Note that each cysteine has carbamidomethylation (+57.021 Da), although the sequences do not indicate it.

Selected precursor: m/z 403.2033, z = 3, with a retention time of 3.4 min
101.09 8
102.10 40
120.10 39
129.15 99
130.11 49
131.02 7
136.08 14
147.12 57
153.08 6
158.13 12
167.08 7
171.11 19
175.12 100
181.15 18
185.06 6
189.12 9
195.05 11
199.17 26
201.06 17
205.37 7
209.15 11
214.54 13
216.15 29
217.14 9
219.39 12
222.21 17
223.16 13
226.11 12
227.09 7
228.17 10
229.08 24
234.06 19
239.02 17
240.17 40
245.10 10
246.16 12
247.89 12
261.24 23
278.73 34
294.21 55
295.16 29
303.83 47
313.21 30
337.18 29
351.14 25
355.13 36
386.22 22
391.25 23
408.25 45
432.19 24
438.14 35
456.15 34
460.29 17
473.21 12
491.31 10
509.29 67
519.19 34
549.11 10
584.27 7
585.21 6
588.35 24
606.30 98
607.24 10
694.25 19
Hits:
  QKDTEPTNFK, probability 99%
Mods: none | Matched intensity: 38% | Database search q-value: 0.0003 | Precursor neutral mass: 1206.588 Da | Order not fixed by the main ion series: Q1-T4
Peaks accounted for: 147.12 = y1+; 294.21 = y2+; 408.25 = y3+; 509.29 = y4+; 606.30 = y5+; 303.83 = y5++; 473.21 = b4+; 391.25 = y3-NH3+; 491.31 = y4-H2O+; 240.17 = b2-NH3+; 584.27 = b5-H2O+; 101.09 = a1+; 129.15 = y1-H2O+ or b2++; 120.10 = imm F; 607.24 = y5+ isotope

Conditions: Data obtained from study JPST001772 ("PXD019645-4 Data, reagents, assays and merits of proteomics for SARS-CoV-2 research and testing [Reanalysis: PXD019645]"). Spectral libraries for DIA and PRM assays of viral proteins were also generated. Proteolytic enzyme: trypsin. Source instrument: Orbitrap Fusion Lumos. MS2 resolution: low (0.5 m/z tolerance).